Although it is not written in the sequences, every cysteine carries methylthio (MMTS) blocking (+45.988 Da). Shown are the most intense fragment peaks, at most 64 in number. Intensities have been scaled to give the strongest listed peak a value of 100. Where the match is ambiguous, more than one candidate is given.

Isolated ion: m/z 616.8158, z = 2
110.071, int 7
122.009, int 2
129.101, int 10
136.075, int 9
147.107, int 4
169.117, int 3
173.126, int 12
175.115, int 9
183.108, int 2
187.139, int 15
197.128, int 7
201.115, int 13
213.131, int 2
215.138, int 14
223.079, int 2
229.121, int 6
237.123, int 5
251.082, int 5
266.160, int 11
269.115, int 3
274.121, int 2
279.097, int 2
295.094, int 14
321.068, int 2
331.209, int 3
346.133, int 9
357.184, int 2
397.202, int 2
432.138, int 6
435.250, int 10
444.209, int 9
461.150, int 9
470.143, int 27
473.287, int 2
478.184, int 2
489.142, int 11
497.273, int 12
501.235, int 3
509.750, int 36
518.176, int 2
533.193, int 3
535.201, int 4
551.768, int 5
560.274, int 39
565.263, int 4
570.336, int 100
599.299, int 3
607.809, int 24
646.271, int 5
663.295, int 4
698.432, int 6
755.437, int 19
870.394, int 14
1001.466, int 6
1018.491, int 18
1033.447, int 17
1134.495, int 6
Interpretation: LTCNGKPAAGVR
How sure: very high, 99%
Chemical formula: C50H89N17O15S2 | Calculated monoisotopic mass: 1231.6165 Da | Mass error: +0.4 ppm | Intensity explained: 51% | Bond coverage: 8 of 11 | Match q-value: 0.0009 | Source protein: Transthyretin-like family protein (HPBE_LOCUS10974, A0A183FSN3) | Residues: 31-42 | Species: Heligmosomoides polygyrus | Neutral mass: 1231.617 Da
Matched peaks: 197.128 is b2-H2O | 215.138 is b2 | 321.068 is CNG internal | 331.209 is y3 | 435.250 is y9(2+) | 461.150 is b4-NH3 | 473.287 is y5 | 478.184 is b4 | 501.235 is y10-NH3(2+) | 509.750 is y10(2+) | 518.176 is b5-NH3 | 535.201 is b5 | 560.274 is y11(2+) | 570.336 is y6 | 607.809 is p-H2O(2+) | 646.271 is b6-NH3 | 663.295 is b6 | 698.432 is y7 | 1001.466 is y10-NH3 | 1018.491 is y10

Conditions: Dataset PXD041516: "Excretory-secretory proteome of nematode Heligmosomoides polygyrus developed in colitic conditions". In terms of species, the sample is from Heligmosomoides polygyrus bakeri. Recorded for this sample: material: excretory-secretory products; time: L4 stage (6 days post infection). The digesting enzyme was trypsin. Tandem mass spectra were obtained on LTQ Orbitrap Elite.